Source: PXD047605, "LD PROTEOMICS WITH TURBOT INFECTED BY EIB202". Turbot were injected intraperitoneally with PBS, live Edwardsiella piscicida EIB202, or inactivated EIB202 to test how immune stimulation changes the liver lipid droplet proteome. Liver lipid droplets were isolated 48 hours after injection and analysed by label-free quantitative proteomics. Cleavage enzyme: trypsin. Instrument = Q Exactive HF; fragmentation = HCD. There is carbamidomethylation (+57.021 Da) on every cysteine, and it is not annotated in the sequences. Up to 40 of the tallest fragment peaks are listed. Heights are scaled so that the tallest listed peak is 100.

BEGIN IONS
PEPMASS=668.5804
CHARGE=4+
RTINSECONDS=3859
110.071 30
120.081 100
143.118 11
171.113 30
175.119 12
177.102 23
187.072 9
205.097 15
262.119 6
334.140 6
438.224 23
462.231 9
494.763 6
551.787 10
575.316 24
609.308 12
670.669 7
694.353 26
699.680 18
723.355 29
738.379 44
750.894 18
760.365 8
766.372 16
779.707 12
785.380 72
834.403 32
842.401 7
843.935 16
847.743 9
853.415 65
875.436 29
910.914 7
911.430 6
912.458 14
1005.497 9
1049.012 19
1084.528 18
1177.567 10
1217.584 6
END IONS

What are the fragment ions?
y1 +R 175.119
y4 +TGE 462.231
y5 +L 575.316
y6 +Y 738.379
y7 +H 875.436
y7++ 438.224
y8++ +L 494.763
y9++ +N 551.787
y10 +D 1217.584
y10++ 609.308
y12++ +GL 694.353
y13++ +L 750.894
y14++ +W 843.935
y15++ +H 912.458
y17++ +GE 1005.497
y17+++ 670.669
y18+++ +S 699.680
y19++ +A 1084.528
y19+++ 723.355
y20+++ +E 766.372
y21++ +G 1177.567
y22+++ +F 834.403
y23+++ +G 853.415
b2 +IG 171.113
b15++ 785.380
b16++ +N 842.401
b19++ +LHY 1049.012
a2 143.118
int(GF-CO) 177.102
int(GE) 187.072
int(GF) 205.097
int(GFG) 262.119
int(FGE) 334.140
imm(H) 110.071
imm(F) 120.081

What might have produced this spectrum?
IGFGEASGEHWLGLDNLHYLTGER 0.99

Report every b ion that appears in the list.
b2, b15, b16 and b19.

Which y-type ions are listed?
y1, y4, y5, y6, y7, y8, y9, y10, y12, y13, y14, y15, y17, y18, y19, y20, y21, y22 and y23.

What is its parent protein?
Fibrinogen C-terminal domain-containing protein (LOC118320014, A0A8D3DQC0), residues 85 to 108 (shared; other genes: 4).